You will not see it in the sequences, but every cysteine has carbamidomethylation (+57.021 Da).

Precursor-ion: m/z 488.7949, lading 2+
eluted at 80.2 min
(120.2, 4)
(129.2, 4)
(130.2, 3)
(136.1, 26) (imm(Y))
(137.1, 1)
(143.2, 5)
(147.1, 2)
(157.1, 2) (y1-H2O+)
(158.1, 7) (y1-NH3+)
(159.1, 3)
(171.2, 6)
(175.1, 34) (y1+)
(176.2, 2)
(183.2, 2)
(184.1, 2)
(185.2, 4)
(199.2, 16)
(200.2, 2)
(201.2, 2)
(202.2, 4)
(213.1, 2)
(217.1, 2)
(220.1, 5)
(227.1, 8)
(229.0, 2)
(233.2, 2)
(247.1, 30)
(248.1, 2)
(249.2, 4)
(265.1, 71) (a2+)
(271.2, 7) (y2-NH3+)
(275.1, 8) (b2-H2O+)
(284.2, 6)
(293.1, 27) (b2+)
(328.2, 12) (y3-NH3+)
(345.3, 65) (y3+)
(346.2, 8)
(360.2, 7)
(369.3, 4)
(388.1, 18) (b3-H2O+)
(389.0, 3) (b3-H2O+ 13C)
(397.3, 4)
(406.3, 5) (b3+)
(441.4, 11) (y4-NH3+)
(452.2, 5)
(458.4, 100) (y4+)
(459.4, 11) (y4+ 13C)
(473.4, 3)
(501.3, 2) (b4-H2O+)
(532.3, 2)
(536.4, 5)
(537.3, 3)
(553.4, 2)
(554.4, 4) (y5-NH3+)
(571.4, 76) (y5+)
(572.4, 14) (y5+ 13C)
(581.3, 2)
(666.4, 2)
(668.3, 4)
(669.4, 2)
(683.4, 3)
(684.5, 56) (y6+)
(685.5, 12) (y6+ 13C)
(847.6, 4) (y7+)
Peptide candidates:
1. EYLLLGLR, probability 99%
Theoretical neutral mass: 975.5753 Da
Precursor mass error: -0.1 ppm
Intensity explained: 76%
Bonds covered: 6 of 7
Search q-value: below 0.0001
Measured neutral mass: 975.575 Da
Order taken from the database: G6-L7

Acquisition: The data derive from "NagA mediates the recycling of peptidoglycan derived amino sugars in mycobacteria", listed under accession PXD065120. Species of origin: Mycolicibacterium smegmatis. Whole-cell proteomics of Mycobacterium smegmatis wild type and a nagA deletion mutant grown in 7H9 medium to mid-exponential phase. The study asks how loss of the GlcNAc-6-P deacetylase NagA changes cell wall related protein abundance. Conditions of this sample: material: whole cells; medium: Middlebrook 7H9; time: mid-exponential phase (OD600 0.8); genotype: wild type. For digestion, trypsin was used. Mass spectrometer: Orbitrap Fusion. Fragment masses are of low resolution, good to about 0.5 m/z.